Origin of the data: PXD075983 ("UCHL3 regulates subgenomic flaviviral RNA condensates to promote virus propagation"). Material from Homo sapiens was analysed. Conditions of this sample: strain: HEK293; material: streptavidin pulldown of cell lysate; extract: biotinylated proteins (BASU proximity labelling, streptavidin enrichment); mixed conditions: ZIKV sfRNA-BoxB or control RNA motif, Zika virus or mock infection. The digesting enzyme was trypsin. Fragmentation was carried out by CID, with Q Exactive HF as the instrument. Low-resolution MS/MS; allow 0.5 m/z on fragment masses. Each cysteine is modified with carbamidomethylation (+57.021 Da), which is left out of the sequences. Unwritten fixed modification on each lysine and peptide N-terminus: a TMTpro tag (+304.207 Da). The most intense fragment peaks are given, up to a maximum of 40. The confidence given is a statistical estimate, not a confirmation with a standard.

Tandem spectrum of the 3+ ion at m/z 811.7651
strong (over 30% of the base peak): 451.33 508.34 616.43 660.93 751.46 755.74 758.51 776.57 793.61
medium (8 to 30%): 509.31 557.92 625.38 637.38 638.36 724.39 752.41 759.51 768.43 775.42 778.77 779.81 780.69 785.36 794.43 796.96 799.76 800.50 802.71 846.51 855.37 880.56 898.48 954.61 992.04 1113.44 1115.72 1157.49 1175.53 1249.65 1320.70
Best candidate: ADFLPQSSVASQSSSEGK, probability 0.99
Modified residues: only the fixed ones
Chemical formula: C92[13C]14H171N23[15N]4O37
Theoretical neutral mass: 2432.2680 Da
Mass error: +2.2 ppm
Intensity explained: 62%
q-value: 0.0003
Neutral mass: 2432.273 Da
Order not shown by the fragments: A1-L4, Q6-V9, S11-Q12
Peak assignments:
| m/z | ion |
|---|---|
| 451.33 | y(1) |
| 508.34 | y(2) |
| 509.31 | y(2) isotope |
| 616.43 | b(9)-H2O++ |
| 625.38 | b(9)++ |
| 637.38 | y(3) |
| 660.93 | b(10)++ |
| 724.39 | y(4) |
| 751.46 | b(4) |
| 752.41 | b(4) isotope |
| 768.43 | b(12)++ |
| 793.61 | y(13)++ |
| 846.51 | b(14)-H2O++ |
| 855.37 | b(14)++ |
| 880.56 | y(6)-H2O |
| 898.48 | y(6) |
| 954.61 | b(16)-H2O++ |
| 992.04 | b(17)++ |
| 1113.44 | y(8) |
| 1249.65 | b(9) |
| 1320.70 | b(10) |